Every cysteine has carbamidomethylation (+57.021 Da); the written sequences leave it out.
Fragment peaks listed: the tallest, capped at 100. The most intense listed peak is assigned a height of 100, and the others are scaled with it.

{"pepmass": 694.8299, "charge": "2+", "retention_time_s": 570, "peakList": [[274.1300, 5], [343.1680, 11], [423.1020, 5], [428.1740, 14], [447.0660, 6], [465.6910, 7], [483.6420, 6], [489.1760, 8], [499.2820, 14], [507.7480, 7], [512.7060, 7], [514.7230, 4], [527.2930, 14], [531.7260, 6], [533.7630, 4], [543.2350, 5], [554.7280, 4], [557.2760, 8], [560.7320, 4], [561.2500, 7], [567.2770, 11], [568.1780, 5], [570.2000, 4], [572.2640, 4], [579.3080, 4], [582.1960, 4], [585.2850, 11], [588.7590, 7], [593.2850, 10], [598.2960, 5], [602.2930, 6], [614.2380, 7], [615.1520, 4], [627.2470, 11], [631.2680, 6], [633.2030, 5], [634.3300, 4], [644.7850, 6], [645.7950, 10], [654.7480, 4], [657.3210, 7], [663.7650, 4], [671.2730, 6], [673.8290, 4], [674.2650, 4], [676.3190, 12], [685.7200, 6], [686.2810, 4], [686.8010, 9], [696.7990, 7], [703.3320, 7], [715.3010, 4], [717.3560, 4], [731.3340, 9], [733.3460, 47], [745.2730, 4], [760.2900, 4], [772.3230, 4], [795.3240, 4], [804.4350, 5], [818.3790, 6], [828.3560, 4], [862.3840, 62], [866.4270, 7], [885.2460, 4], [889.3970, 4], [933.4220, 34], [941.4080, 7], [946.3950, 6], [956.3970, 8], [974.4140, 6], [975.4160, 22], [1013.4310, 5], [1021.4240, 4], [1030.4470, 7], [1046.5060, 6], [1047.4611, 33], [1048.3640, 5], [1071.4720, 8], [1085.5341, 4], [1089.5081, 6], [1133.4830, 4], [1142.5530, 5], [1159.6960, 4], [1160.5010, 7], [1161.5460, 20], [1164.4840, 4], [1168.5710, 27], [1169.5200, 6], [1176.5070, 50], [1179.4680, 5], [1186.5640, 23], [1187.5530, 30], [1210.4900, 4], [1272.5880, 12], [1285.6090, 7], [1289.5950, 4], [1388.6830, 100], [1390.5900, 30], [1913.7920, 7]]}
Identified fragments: y8+ = 862.3840; y11+ = 1176.5070; y7+ = 733.3460; y9+ = 933.4220; y10+ = 1047.4611; b11-H2O+ = 1168.5710; b11+ = 1186.5640; y6+ = 676.3190; y12-NH3+ = 1272.5880; y11++ = 588.7590; y10-NH3+ = 1030.4470; b11-NH3+ = 1169.5200; b10+ = 1085.5341; y12+ = 1289.5950
Top candidate: VLENAEGDRTTPS - near certain, 99%
Mods: none
Molecular formula: C56H93N17O24
Bonds covered: 9 of 12
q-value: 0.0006

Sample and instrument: Digestion was done with trypsin. Acquisition instrument: timsTOF Pro.